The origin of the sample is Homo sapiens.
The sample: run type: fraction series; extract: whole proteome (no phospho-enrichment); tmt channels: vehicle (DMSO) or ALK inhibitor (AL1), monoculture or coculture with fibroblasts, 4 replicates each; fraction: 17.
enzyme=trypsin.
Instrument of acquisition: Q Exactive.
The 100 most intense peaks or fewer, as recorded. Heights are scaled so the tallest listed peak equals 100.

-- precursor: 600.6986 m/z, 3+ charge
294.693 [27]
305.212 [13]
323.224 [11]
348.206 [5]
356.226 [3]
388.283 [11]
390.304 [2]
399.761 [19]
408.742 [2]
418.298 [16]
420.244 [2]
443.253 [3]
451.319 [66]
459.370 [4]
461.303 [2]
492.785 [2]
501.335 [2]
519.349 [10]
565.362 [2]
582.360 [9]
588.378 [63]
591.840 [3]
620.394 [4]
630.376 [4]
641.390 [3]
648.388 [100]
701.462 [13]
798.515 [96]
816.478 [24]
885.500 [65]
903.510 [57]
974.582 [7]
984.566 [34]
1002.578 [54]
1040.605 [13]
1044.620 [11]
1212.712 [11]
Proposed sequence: (tmtpro)-LTEPASVPIHK(tmtpro)
Reliability: very strong
Monoisotopic mass: 1799.0802 Da; Precursor mass error: -3.5 ppm; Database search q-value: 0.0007; From protein: Rab3 GTPase-activating protein catalytic subunit (RAB3GAP1, Q15042); Protein positions: 367-377; Neutral mass: 1799.074 Da; Residues whose order the peaks leave open: P4-A5
Explained peaks: y1 at 451.319; y2 at 588.378; y2 2+ at 294.693; y3 at 701.462; y4 at 798.515; y4 2+ at 399.761; b1 at 418.298; b2 at 519.349; b3 at 648.388; b5 at 816.478; b6 at 903.510; b7 at 1002.578; b9 at 1212.712; b2-H2O at 501.335; b3-H2O at 630.376; b6-H2O at 885.500; b7-H2O at 984.566; a1 at 390.304; a3 at 620.394; a7 at 974.582; internal PIH at 348.206; whole tag at 305.212